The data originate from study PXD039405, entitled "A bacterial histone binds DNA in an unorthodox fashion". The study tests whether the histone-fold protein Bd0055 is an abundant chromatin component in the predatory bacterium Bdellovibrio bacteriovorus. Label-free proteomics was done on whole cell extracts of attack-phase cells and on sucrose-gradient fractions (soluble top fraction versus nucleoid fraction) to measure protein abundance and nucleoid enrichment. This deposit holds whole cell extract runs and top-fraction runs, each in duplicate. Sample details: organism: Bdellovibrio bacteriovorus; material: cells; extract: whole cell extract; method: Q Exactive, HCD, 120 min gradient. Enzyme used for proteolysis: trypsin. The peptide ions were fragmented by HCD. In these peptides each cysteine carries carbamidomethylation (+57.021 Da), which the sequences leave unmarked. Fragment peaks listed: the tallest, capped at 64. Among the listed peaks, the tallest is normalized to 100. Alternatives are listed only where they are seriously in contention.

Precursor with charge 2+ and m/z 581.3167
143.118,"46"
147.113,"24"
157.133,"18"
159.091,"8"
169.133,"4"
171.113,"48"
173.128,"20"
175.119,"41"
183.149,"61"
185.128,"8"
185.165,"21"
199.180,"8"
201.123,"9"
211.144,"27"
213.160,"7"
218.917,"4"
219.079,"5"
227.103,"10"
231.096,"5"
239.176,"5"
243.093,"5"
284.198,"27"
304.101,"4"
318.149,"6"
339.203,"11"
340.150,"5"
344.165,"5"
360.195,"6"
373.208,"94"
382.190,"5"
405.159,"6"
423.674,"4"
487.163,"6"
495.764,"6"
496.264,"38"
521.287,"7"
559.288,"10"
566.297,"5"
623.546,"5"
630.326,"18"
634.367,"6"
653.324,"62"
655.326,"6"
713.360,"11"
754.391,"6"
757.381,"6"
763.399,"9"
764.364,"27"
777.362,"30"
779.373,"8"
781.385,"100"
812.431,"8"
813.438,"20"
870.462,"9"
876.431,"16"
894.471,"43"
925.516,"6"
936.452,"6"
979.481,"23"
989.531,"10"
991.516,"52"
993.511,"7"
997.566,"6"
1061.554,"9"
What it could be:
* VAPLQSYLDR | 99%
Modifications: none
Mass error: -0.1 ppm
Source protein: Transporter (B9G79_14060, A0A1Z3NAW0)
Location: 231-240
Taxon: Bdellovibrio bacteriovorus
Precursor neutral mass: 1160.619 Da
Order not shown by the fragments: V1-A2, Y7-D9
Peak annotations:
- 175.119: y1
- 566.297: y4
- 653.324: y5
- 781.385: y6
- 894.471: y7
- 991.516: y8
- 496.264: y8^2
- 171.113: b2
- 764.364: y6-NH3
- 382.190: y6-H2O^2
- 143.118: a2
- 183.149: int PL-CO
- 211.144: int PL
- 339.203: int PLQ